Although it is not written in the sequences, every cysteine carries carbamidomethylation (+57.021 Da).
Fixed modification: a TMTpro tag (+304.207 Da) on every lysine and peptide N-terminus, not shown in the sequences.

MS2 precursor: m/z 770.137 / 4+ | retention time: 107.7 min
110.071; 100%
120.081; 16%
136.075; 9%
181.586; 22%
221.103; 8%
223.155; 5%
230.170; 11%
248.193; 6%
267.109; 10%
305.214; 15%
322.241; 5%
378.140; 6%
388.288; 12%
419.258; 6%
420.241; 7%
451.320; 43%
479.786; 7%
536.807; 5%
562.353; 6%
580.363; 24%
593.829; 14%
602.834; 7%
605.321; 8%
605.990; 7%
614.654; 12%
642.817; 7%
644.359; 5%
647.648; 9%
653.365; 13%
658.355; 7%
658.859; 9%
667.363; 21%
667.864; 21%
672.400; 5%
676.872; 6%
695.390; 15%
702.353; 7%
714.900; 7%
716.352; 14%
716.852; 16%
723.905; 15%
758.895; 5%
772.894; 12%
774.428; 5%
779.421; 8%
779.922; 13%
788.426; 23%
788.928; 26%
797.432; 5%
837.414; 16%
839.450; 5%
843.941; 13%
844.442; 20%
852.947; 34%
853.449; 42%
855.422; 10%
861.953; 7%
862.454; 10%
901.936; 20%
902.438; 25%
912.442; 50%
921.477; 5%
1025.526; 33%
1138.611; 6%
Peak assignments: 451.320: y1 +K; 580.363: y2 +E; 695.390: y3 +D; 855.422: y4 +C; 912.442: y5 +G; 1025.526: y6 +I; 1138.611: y7 +I; 420.241: b1 +D; 642.817: b8++; 716.352: b9++ +F; 772.894: b10++ +I; 837.414: b11++ +E; 901.936: b12++ +E; 562.353: y2-H2O; 672.400: b3-NH3; 479.786: b6-H3PO4++; 536.807: b7-H3PO4++; 593.829: b8-H3PO4++; 667.363: b9-H3PO4++; 723.905: b10-H3PO4++; 788.426: b11-H3PO4++; 852.947: b12-H3PO4++; 921.477: b13-H3PO4++; 267.109: int(EH); 110.071: imm. H; 120.081: imm. F; 305.214: intact tag; 667.864: b9-H3PO4++ isotope; 716.852: b9++ isotope; 788.928: b11-H3PO4++ isotope; 853.449: b12-H3PO4++ isotope; 902.438: b12++ isotope
Peptide call: DRLISS[Phospho]NNFIEEHIIGCDEK (tentative) or DRLIS[Phospho]SNNFIEEHIIGCDEK (tentative)
The doubt is over which residue is modified.
Organism: Plasmodium falciparum; Neutral mass: 3076.519 Da

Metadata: Sample from Plasmodium falciparum 3D7. Experimental condition: strain: 3D7; material: schizonts; treatment: compound 2 for 2 h then washout for 15 min; extract: phosphopeptides (SMOAC TiO2 and Fe-NTA), high pH reversed-phase fraction; tmt mix: PKG-GFP control, pkg T695A and pkg T695E lines (rapamycin treated), 3 biological x 2 technical replicates; fraction: 4. Cleavage enzyme: trypsin. The fragmentation method was HCD, and the measurements were made on Orbitrap Eclipse.